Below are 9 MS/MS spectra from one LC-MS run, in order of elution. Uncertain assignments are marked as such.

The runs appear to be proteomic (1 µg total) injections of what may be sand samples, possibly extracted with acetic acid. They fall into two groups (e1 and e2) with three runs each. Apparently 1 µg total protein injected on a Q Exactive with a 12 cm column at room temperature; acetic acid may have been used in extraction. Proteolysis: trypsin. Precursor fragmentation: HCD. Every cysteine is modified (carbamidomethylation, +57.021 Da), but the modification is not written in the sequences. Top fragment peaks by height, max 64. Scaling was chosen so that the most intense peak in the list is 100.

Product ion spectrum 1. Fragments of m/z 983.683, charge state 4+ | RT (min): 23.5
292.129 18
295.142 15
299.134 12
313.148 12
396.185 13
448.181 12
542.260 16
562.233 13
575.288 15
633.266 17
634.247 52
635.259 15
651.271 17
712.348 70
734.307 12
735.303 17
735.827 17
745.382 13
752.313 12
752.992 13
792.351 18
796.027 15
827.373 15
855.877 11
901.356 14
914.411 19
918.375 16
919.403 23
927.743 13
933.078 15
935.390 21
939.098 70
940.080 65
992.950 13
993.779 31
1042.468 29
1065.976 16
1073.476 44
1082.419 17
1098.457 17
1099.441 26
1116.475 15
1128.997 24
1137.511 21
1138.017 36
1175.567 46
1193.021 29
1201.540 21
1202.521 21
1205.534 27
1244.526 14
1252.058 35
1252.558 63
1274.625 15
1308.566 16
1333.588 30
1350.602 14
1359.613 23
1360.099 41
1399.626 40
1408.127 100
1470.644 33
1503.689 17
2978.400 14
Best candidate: QYSSNATSNYPSQTQQYQQQQHQYQSDHSNAQR as its M+1 isotope
Confidence: almost certain, 98%
Competing matches: -
Formula: C162H236N54O62 | Matched intensity: 69% | Precursor neutral mass: 3930.703 Da (M+1 peak)
Assigned peaks: 575.288: y5; 712.348: y6; 827.373: y7; 914.411: y8; 1042.468: y9; 1205.534: y10; 1333.588: y11; 1470.644: y12; 735.827: y12^2; 1073.476: y17^2; 1137.511: y18^2; 1201.540: y19^2; 1252.058: y20^2; 1359.613: y22^2; 1408.127: y23^2; 939.098: y23^3; 292.129: b2; 651.271: b6; 752.313: b7; 1116.475: b10; 919.403: y15-NH3^2; 1128.997: y18-NH3^2; 1193.021: y19-NH3^2; 1350.602: y22-H2O^2; 1399.626: y23-NH3^2; 448.181: b4-H2O; 562.233: b5-H2O; 633.266: b6-H2O; 634.247: b6-NH3; 734.307: b7-H2O; 735.303: b7-NH3; 935.390: b9-H2O; 1098.457: b10-H2O; 1099.441: b10-NH3; 295.142: PSQ-H2O internal; 313.148: PSQ internal; 542.260: PSQTQ internal; 1138.017: y18^2 13C; 1252.558: y20^2 13C

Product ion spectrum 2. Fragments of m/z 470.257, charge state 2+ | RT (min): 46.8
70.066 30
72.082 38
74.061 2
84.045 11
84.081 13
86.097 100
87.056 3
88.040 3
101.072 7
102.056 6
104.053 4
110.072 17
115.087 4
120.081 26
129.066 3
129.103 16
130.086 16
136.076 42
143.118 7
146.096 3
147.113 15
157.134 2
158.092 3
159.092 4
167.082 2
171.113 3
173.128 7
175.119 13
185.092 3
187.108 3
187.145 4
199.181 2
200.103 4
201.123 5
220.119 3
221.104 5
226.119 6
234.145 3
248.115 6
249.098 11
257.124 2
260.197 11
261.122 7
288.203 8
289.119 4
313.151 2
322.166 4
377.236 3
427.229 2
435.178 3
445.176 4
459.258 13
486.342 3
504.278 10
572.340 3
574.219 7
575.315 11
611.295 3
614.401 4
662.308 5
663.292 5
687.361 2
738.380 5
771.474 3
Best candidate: unknown
Precursor neutral mass: 938.499 Da

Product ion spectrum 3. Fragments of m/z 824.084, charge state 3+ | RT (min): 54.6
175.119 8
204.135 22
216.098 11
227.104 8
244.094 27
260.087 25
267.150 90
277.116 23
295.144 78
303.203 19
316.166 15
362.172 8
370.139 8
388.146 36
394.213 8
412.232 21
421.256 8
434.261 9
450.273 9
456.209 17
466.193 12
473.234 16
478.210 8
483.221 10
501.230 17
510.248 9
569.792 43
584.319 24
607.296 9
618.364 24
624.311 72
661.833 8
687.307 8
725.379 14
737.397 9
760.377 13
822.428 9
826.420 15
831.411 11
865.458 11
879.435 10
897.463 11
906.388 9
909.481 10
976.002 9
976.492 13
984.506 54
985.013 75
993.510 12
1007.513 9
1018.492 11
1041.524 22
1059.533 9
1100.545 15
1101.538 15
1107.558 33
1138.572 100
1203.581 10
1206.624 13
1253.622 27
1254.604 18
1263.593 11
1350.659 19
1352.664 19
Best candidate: SGDQLPLNQQNHNLSGFPAFVGK as its M+2 isotope
Confidence: highly likely, 85%
Competing matches: something unlisted (less likely, 15%)
Formula: C109H166N32O34 | Matched intensity: 27% | Precursor neutral mass: 2469.230 Da (M+2 peak)
Assigned peaks: 204.135: y2; 303.203: y3; 450.273: y4; 618.364: y6; 909.481: y9; 822.428: y15^2; 879.435: y16^2; 984.506: y18^2; 260.087: b3; 388.146: b4; 501.230: b5; 976.002: y18-NH3^2; 370.139: b4-H2O; 483.221: b5-H2O; 473.234: a5; 985.013: y18^2 13C

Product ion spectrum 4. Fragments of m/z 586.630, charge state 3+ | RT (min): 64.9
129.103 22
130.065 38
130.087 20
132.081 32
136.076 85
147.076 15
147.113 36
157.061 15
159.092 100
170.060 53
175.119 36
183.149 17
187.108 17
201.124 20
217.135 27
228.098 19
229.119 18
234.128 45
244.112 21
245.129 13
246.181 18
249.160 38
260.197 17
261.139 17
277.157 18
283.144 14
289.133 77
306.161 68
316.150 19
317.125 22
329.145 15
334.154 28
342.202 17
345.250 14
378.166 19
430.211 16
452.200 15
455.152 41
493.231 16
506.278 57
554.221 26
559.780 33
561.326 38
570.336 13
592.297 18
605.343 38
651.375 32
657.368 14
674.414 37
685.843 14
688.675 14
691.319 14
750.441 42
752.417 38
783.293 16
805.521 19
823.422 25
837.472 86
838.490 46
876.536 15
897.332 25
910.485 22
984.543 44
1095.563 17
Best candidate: SSAATPFGQSAFVSMLR as its M+1 isotope
Confidence: highly likely, 90%
Competing matches: -
Formula: C77H121N21O24S | Matched intensity: 14% | Precursor neutral mass: 1756.868 Da (M+1 peak)
Assigned peaks: 175.119: y1; 506.278: y4; 605.343: y5; 752.417: y6; 910.485: y8; 1095.563: y10; 245.129: y4-NH3^2; 157.061: b2-H2O; 228.098: b3-H2O; 147.076: a2

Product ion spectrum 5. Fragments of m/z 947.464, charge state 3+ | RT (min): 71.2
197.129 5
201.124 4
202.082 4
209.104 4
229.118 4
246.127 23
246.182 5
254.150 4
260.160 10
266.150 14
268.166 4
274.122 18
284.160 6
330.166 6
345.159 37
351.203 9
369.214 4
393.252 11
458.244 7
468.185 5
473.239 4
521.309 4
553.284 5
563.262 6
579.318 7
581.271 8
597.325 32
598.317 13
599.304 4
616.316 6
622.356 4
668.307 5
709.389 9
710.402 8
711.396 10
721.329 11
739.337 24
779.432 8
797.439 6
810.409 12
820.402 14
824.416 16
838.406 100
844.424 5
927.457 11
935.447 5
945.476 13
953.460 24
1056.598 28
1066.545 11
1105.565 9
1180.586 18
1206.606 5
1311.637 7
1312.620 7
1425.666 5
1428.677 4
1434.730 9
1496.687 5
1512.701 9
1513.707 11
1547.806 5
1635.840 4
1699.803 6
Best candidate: CLALGTIDTPVSVSNMNLEDSTQFVK as its M+1 isotope
Confidence: less likely, 25%
Competing matches: CLALGTIDTPVSVSN[+0.9840]MNLEDSTQFVK (less likely, 25%); something unlisted (about even, 50%)
The 1 Da shift has two readings: isotope or deamidation.
Precursor neutral mass: 2839.370 Da (M+1 peak)
Assigned peaks for the first candidate: 246.182: y2; 393.252: y3; 197.129: y3^2; 521.309: y4; 622.356: y5; 709.389: y6; 824.416: y7; 953.460: y8; 1066.545: y9; 1180.586: y10; 1311.637: y11; 1425.666: y12; 1512.701: y13; 274.122: b2; 345.159: b3; 458.244: b4; 616.316: b6; 844.424: b8; 945.476: b9; 935.447: y8-H2O; 927.457: b9-H2O; 246.127: a2; 266.150: PVS-H2O internal; 284.160: PVS internal; 330.166: TID internal; 1513.707: y13 13C

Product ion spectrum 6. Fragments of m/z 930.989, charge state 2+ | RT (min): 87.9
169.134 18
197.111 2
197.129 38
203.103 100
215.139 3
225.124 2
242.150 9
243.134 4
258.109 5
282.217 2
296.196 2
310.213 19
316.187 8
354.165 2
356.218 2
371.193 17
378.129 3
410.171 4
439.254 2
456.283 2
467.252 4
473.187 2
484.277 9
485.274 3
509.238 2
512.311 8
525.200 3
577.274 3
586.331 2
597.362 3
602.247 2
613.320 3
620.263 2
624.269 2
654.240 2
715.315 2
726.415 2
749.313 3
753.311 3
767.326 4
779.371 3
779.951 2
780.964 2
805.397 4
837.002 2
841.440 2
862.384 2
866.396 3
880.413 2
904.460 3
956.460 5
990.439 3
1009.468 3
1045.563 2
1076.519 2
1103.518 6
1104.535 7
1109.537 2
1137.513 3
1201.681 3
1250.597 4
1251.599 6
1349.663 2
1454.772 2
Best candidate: IQEILEDDFFVPVIPS
Confidence: almost certain, 99%
Competing matches: -
Formula: C88H133N17O27 | Matched intensity: 77% | Precursor neutral mass: 1859.963 Da
Assigned peaks: 203.103: y2; 316.187: y3; 512.311: y5; 242.150: b2; 371.193: b3; 484.277: b4; 597.362: b5; 841.440: b7; 956.460: b8; 1103.518: b9; 1250.597: b10; 1349.663: b11; 225.124: b2-NH3; 354.165: b3-NH3; 467.252: b4-NH3; 456.283: a4; 169.134: VP-CO internal; 197.129: VP internal; 215.139: EI-CO internal; 243.134: EI internal; 258.109: QE internal; 296.196: VPV internal; 310.213: PVI internal; 356.218: EIL internal; 378.129: DDF internal; 410.171: DFF internal; 473.187: LEDD internal; 509.238: DFFV internal; 525.200: DDFF internal; 1251.599: b10 13C

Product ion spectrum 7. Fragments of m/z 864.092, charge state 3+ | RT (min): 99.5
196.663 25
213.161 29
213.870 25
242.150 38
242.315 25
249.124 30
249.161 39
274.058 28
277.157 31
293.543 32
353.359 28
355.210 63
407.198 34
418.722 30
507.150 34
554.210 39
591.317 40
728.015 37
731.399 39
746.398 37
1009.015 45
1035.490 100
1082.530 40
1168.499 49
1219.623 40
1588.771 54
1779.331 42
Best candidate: YLNSILGDNMTFAIGNVMNIMEK as its M+2 isotope
Confidence: about even, 45%
Competing matches: YLNSILGDN[+0.9840]MTFAIGNVMNIMEK as its M+1 isotope (less likely, 15%); something unlisted (about even, 40%)
The 1 Da shift has two readings: isotope or deamidation.
Precursor neutral mass: 2589.254 Da (M+2 peak)
Assigned peaks for the first candidate: 407.198: y3; 1035.490: y9; 1219.623: y11; 277.157: b2; 591.317: b5; 249.161: a2; 242.150: AIG internal

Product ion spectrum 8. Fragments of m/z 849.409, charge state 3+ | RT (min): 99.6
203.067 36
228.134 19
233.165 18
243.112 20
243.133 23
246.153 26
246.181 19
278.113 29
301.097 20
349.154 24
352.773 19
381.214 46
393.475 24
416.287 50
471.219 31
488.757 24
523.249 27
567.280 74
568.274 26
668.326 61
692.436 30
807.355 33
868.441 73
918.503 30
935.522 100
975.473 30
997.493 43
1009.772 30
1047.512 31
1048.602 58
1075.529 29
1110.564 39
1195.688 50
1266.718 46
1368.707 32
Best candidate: SDADNDVEGVYNAFINEYLGLVK as its M+1 isotope
Confidence: more likely than not, 75%
Competing matches: SDADN[+0.9840]DVEGVYNAFINEYLGLVK (less likely, 10%); something unlisted (less likely, 15%)
The 1 Da shift has two readings: isotope or deamidation.
Precursor neutral mass: 2545.205 Da (M+1 peak)
Assigned peaks for the first candidate: 246.181: y2; 416.287: y4; 692.436: y6; 935.522: y8; 1048.602: y9; 1195.688: y10; 1266.718: y11; 203.067: b2; 918.503: y8-NH3; 349.154: YNA internal

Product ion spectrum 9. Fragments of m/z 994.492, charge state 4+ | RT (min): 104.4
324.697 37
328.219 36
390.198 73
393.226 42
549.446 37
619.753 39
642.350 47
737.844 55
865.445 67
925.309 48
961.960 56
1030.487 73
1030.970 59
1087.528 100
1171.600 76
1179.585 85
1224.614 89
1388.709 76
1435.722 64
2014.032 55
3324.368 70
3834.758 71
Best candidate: TIIETTGCTQAQAEIALLDTDNN[+0.9840]LYGAIDHILDAGDK
Confidence: less likely, 25%
Competing matches: TIIETTGCTQAQAEIALLDTDN[+0.9840]NLYGAIDHILDAGDK (less likely, 25%); something unlisted (about even, 50%)
Same sequence; the site is what is uncertain.
Precursor neutral mass: 3973.939 Da
Assigned peaks for the first candidate: 390.198: y4; 1224.614: y12; 1030.970: y19^2; 1087.528: y20^2; 1179.585: y22^2; 1435.722: y27^2; 328.219: b3